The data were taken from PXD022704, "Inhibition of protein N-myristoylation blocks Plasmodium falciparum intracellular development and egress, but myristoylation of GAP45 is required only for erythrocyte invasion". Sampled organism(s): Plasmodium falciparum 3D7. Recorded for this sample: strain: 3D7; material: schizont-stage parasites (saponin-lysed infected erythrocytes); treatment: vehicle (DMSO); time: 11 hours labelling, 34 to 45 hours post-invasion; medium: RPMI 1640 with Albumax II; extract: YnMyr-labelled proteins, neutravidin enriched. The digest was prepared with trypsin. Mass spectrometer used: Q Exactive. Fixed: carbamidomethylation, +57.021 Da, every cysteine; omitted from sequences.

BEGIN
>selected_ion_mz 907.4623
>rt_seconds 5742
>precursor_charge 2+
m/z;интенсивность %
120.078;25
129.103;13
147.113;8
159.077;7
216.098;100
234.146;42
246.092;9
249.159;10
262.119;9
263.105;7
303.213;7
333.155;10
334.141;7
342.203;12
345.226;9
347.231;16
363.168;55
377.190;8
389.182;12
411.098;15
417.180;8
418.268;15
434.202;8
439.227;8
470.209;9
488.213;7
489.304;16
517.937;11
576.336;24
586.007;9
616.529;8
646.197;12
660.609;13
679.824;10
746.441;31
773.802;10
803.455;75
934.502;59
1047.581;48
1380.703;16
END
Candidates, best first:
#1 TNFAADFLMGGISAAISK: 0.99
PTMs: none; Theoretical neutral mass: 1812.9080 Da; Protein's organism: Plasmodium falciparum; Order taken from the database: T1-N2, A5-F7, G11-I12
Peak assignments:
147.11  y1 +K
234.15  y2 +S
347.23  y3 +I
418.27  y4 +A
489.30  y5 +A
576.34  y6 +S
746.44  y8 +GI
803.46  y9 +G
934.50  y10 +M
1047.58  y11 +L
1380.70  y14 +ADF
216.10  b2 +TN
363.17  b3 +F
434.20  b4 +A
129.10  y1-H2O
417.18  b4-NH3
488.21  b5-NH3
159.08  internal-SA
246.09  internal-MGG
262.12  internal-NF
263.11  internal-DF
333.16  internal-NFA
334.14  internal-ADF